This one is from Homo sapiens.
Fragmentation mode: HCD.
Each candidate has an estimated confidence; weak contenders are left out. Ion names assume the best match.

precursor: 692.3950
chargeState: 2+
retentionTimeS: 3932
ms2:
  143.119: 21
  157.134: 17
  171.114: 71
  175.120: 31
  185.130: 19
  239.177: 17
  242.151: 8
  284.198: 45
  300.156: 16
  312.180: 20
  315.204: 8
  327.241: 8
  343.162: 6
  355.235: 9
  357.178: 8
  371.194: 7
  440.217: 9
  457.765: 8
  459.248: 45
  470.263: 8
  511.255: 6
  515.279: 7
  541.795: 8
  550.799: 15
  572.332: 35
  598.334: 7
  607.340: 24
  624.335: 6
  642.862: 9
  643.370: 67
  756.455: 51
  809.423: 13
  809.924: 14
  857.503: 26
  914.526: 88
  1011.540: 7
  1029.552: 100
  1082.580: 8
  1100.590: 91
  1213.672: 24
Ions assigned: 175.120 = y1, 312.180 = y2, 459.248 = y3, 572.332 = y4, 643.370 = y5, 756.455 = y6, 857.503 = y7, 914.526 = y8, 457.765 = y8++, 1029.552 = y9, 515.279 = y9++, 1100.590 = y10, 550.799 = y10++, 1213.672 = y11, 607.340 = y11++, 642.862 = y12++, 171.114 = b2, 284.198 = b3, 355.235 = b4, 470.263 = b5, 1011.540 = y9-H2O, 1082.580 = y10-H2O, 541.795 = y10-H2O++, 598.334 = y11-H2O++, 143.119 = a2, 327.241 = a4, 157.134 = internal AL-CO, 185.130 = internal AL, 300.156 = internal LAD, 357.178 = internal LADG, 371.194 = internal ALAD
Proposed sequence: VALADGTLAIFHR
Certainty: 99%
Formula: C63H102N18O17
Theoretical neutral mass: 1382.7670 Da
Error: +6.1 ppm
Intensity explained: 91%